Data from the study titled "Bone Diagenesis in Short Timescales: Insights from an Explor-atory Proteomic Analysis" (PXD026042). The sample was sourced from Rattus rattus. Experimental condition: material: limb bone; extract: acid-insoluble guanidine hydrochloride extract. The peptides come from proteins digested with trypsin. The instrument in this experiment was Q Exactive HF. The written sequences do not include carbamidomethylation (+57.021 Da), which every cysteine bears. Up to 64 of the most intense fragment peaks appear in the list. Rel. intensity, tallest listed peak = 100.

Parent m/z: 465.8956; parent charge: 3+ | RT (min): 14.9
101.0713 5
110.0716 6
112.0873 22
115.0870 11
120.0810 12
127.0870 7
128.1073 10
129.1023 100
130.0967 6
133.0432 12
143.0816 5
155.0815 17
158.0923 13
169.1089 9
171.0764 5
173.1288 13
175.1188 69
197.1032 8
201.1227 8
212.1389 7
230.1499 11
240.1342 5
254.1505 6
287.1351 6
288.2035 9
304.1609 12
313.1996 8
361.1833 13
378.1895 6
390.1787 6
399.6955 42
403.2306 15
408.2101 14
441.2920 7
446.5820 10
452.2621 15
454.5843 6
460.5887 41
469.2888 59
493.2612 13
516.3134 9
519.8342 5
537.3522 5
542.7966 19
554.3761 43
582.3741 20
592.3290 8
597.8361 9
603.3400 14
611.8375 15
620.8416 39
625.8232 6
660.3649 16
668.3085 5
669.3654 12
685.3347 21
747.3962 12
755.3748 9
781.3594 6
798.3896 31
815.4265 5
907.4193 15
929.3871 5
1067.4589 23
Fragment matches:
| m/z | ion |
|---|---|
| 112.0873 | R-NH3 immonium |
| 133.0432 | C(cam) immonium |
| 158.0923 | y1-NH3 |
| 173.1288 | a2 |
| 175.1188 | y1 |
| 201.1227 | b2 |
| 287.1351 | y2-NH3 |
| 304.1609 | y2 |
| 390.1787 | int(TKC) |
| 403.2306 | y3 |
| 516.3134 | y4 |
| 603.3400 | y5 |
| 660.3649 | y6 |
| 747.3962 | y7 |
| 907.4193 | y8 |
| 1067.4589 | y9 |
Possible identities:
1. VTKCCSGSLVER | 99%
Elemental formula: C55H98N18O20S2
Monoisotopic mass: 1394.6646 Da
Precursor mass error: +0.3 ppm
Source protein: Albumin (Alb, P02770)
Residues: 497-508
Precursor neutral mass: 1394.665 Da
Order taken from the database: V1-T2